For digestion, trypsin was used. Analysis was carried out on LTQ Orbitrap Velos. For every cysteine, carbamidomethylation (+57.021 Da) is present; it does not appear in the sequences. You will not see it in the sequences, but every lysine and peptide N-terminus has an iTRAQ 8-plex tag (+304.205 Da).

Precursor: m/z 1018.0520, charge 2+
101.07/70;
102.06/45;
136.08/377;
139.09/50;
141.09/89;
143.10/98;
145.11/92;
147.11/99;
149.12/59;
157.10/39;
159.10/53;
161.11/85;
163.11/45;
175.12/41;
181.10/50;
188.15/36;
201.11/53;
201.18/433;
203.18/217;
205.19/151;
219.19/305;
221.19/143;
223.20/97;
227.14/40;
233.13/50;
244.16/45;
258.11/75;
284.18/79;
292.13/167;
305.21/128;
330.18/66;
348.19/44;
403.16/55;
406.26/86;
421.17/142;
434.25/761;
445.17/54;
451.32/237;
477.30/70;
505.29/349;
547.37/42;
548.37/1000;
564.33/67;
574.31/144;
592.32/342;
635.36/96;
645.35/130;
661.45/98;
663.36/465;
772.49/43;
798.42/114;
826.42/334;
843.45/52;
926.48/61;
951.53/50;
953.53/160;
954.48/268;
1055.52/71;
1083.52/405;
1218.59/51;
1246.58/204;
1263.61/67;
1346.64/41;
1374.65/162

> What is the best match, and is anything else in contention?
EASAYQEYQLPK (99%)

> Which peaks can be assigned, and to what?
101.07 Imm-Q, 102.06 Imm-E, 136.08 Imm-Y, 258.11 internal QE, 292.13 internal YQ, 305.21 whole tag, 406.26 a1, 421.17 internal YQE, 434.25 b1, 451.32 y1, 477.30 a2, 505.29 b2, 548.37 y2, 564.33 a3, 574.31 b3-H2O, 592.32 b3, 635.36 a4, 645.35 b4-H2O, 661.45 y3, 663.36 b4, 772.49 y4-NH3, 798.42 a5, 826.42 b5, 926.48 a6, 954.48 b6, 1055.52 a7, 1083.52 b7, 1218.59 a8, 1246.58 b8, 1346.64 a9, 1374.65 b9

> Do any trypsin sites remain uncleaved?
It has none.

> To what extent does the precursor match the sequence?
theoretical_mz=1018.0514; error=+0.5 ppm.